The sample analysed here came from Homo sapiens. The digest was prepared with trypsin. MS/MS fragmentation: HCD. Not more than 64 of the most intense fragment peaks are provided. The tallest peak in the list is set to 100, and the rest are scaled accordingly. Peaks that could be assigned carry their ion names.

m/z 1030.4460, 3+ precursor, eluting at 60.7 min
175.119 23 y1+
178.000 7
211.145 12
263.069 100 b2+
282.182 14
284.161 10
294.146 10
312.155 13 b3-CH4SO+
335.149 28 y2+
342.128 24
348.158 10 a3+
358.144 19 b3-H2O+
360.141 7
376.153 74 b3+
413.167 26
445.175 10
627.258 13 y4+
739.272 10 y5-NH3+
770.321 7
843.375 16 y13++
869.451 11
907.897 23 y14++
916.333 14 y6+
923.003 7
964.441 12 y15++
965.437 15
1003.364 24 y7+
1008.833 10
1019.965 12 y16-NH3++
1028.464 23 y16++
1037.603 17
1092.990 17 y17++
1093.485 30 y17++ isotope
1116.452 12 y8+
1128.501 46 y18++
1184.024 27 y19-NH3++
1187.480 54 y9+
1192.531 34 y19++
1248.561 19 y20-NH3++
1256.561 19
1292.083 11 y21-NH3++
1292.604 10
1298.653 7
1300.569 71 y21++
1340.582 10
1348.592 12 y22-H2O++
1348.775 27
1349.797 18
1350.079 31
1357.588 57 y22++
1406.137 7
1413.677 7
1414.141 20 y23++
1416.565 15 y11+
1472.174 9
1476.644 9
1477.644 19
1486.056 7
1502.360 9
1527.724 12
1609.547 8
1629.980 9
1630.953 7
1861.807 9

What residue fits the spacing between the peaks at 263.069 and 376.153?
The interval measures 113.084 and matches leucine or isoleucine (L/I), residue mass 113.084.

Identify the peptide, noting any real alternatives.
M(ox)DLNSEQAEQLERINDALSC(cam)EYEC(cam)R (firm, 99%)

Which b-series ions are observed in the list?
b2 and b3.